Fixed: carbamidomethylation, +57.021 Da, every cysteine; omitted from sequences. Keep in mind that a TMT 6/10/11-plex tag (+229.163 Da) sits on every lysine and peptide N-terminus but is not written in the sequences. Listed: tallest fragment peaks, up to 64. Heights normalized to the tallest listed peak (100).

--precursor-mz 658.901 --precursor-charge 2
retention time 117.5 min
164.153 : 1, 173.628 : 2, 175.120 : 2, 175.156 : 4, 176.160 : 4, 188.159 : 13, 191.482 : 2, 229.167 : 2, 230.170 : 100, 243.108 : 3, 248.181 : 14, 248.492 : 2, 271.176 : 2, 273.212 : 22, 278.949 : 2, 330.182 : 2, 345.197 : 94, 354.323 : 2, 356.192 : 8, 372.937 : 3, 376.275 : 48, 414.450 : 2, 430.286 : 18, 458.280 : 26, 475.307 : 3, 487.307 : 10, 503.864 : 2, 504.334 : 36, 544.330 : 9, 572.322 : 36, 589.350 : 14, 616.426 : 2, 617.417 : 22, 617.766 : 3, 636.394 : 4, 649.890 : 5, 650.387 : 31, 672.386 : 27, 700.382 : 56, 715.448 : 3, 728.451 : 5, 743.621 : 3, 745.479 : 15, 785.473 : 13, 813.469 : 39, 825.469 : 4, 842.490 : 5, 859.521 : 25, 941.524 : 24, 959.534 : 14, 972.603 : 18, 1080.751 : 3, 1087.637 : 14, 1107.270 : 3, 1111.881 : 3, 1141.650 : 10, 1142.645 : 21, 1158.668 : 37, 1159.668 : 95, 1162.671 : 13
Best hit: DINQLQK
Reliability: 99%
Calculated mass: 1315.7865 Da; Protein: Villin-like protein (VILL, O15195); Residues: 242-248; Organism: Homo sapiens
Peaks accounted for:
164.153 : 1 [?], 173.628 : 2 [?], 175.120 : 2 [?], 175.156 : 4 [?], 176.160 : 4 [?], 188.159 : 13 [?], 191.482 : 2 [?], 229.167 : 2 [?], 230.170 : 100 [intact tag], 243.108 : 3 [int NQ], 248.181 : 14 [?], 248.492 : 2 [?], 271.176 : 2 [?], 273.212 : 22 [?], 278.949 : 2 [?], 330.182 : 2 [?], 345.197 : 94 [b1], 354.323 : 2 [?], 356.192 : 8 [int INQ], 372.937 : 3 [?], 376.275 : 48 [y1], 414.450 : 2 [?], 430.286 : 18 [a2], 458.280 : 26 [b2], 475.307 : 3 [?], 487.307 : 10 [y2-NH3], 503.864 : 2 [?], 504.334 : 36 [y2], 544.330 : 9 [a3], 572.322 : 36 [b3], 589.350 : 14 [?], 616.426 : 2 [?], 617.417 : 22 [y3], 617.766 : 3 [?], 636.394 : 4 [?], 649.890 : 5 [p-H2O 2+], 650.387 : 31 [p-NH3 2+], 672.386 : 27 [a4], 700.382 : 56 [b4], 715.448 : 3 [?], 728.451 : 5 [y4-NH3], 743.621 : 3 [?], 745.479 : 15 [y4], 785.473 : 13 [a5], 813.469 : 39 [b5], 825.469 : 4 [?], 842.490 : 5 [y5-NH3], 859.521 : 25 [y5], 941.524 : 24 [b6], 959.534 : 14 [?], 972.603 : 18 [y6], 1080.751 : 3 [?], 1087.637 : 14 [?], 1107.270 : 3 [?], 1111.881 : 3 [?], 1141.650 : 10 [?], 1142.645 : 21 [?], 1158.668 : 37 [?], 1159.668 : 95 [?], 1162.671 : 13 [?]

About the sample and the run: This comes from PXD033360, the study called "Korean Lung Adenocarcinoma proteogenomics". Organism: Homo sapiens. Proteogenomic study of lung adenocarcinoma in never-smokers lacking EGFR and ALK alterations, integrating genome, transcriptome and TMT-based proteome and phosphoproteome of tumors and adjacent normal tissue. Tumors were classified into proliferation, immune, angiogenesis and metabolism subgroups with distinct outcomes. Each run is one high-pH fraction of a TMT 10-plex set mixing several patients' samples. Conditions of this sample: material: lung tissue; clinical group: never-smoker lung adenocarcinoma without EGFR or ALK alteration; extract: tryptic peptides, high-pH reversed-phase fraction, global proteome; fraction: 22. Protein cleavage by trypsin. Acquisition details: instrument Q Exactive, fragmentation HCD.